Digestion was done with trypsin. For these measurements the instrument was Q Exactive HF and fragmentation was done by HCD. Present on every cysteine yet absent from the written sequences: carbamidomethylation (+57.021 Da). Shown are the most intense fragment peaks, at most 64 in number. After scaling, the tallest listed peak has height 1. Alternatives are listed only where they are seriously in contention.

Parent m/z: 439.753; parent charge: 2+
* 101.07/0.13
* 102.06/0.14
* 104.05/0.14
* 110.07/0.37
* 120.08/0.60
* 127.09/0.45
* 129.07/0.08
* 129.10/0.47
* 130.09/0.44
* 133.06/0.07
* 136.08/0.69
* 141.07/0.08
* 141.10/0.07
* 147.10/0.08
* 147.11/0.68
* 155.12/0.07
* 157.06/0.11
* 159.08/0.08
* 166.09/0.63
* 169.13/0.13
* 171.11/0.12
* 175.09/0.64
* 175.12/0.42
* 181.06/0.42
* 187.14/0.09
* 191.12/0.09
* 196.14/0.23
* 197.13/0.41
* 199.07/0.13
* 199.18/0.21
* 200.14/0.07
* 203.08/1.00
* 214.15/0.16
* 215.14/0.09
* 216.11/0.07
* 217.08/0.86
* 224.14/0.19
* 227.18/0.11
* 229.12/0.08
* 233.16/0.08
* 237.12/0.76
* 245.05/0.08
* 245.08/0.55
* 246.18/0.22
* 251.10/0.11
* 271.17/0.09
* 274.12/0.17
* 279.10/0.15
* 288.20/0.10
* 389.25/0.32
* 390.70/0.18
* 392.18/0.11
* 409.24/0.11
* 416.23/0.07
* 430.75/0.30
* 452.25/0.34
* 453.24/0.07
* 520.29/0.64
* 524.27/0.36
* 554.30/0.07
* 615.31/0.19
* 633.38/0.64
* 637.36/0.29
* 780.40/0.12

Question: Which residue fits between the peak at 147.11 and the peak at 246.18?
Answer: A gap of 99.07 fits valine (V), residue mass 99.07.

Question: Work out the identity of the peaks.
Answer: 147.11 is y1 | 246.18 is y2 | 409.24 is y3 | 524.27 is y4 | 637.36 is y5 | 129.10 is y1-H2O | 130.09 is y1-NH3 | 224.14 is b2-H2O | 452.25 is b4-H2O | 615.31 is b5-H2O | 101.07 is a1 | 214.15 is a2 | 430.75 is parent-H2O++ | 392.18 is IDY internal | 136.08 is imm(Y)

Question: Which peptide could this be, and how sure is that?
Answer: QLIDYVK
Reliability: near certain

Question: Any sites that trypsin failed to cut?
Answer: Missed sites: 0.

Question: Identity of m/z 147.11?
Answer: The ion observed at m/z 147.11 is y1. It represents the last residue (K), charge 1+.

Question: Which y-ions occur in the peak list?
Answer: y1, y2, y3, y4 and y5.